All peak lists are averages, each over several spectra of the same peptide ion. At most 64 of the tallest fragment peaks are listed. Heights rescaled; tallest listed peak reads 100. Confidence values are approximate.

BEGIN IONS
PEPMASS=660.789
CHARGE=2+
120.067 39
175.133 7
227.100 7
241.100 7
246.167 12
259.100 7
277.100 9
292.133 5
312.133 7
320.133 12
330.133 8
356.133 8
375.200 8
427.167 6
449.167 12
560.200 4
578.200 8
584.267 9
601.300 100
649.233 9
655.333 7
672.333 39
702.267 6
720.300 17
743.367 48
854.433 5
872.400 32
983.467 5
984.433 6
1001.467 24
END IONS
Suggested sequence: DGFEEAAPEEAR (confidence 0.99)
Molecular formula: C55H81N15O23
Calculated mass: 1319.5630 Da
Share of listed intensity explained: 77%
Source protein: Chloride intracellular channel protein 6 (Clic6, Q811Q2)
Position in protein: 250-261
Organism: Rattus norvegicus
Order not shown by the fragments: D1-F3, P8-E9, E10-R12
Annotated peaks: 227.100 int. PE; 292.133 a3; 320.133 b3; 330.133 int. EEA; 375.200 y3; 449.167 b4; 560.200 b5-H2O; 578.200 b5; 584.267 y5-NH3; 601.300 y5; 649.233 b6; 672.333 y6; 702.267 b7-H2O; 720.300 b7; 743.367 y7; 854.433 y8-H2O; 872.400 y8; 983.467 y9-H2O; 984.433 y9-NH3; 1001.467 y9

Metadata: The sample derives from Rattus norvegicus. Acquired with CID fragmentation.